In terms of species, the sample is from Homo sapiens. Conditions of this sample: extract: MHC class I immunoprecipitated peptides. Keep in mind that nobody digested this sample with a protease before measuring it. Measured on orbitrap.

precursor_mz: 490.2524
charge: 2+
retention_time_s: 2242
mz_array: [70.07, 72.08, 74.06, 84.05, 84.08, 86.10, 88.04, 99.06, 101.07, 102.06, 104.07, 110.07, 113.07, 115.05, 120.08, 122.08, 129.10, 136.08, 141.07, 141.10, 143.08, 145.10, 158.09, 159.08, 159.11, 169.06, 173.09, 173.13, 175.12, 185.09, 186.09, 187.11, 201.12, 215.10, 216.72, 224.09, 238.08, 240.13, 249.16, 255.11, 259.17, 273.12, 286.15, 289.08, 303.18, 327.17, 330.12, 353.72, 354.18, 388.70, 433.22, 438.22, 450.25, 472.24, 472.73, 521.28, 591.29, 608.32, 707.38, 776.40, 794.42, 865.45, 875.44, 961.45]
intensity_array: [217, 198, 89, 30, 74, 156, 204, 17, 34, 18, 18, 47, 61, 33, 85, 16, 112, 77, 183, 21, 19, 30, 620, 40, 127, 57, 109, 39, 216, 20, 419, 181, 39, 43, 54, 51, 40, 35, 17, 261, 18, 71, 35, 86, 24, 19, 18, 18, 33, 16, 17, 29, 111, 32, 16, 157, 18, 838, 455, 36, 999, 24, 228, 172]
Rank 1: NASVSAFQR, near certain, 99%
Molecular formula: C41H66N14O14; Monoisotopic mass: 978.4883 Da; Source protein: V-type proton ATPase 116 kDa subunit a 3 (TCIRG1, Q13488); Position in protein: 41-49; Species: Homo sapiens
Fragment annotation: y7 = 794.42, y5 = 608.32, a2 = 158.09, y6 = 707.38, b2 = 186.09, b3-H2O = 255.11, y1 = 175.12, immonium V = 72.08, internal AS-H2O = 141.07, internal SV = 187.11, y4 = 521.28, internal SV-CO = 159.11, y3 = 450.25, immonium F = 120.08, b3 = 273.12, b2-NH3 = 169.06, internal AS = 159.08, y7-H2O = 776.40, y2-NH3 = 286.15, immonium Q = 101.07, b4-H2O = 354.18, immonium Q-NH3 = 84.05, y8 = 865.45, y2 = 303.18, y5-NH3 = 591.29, y3-NH3 = 433.22, y7-H2O 2+ = 388.70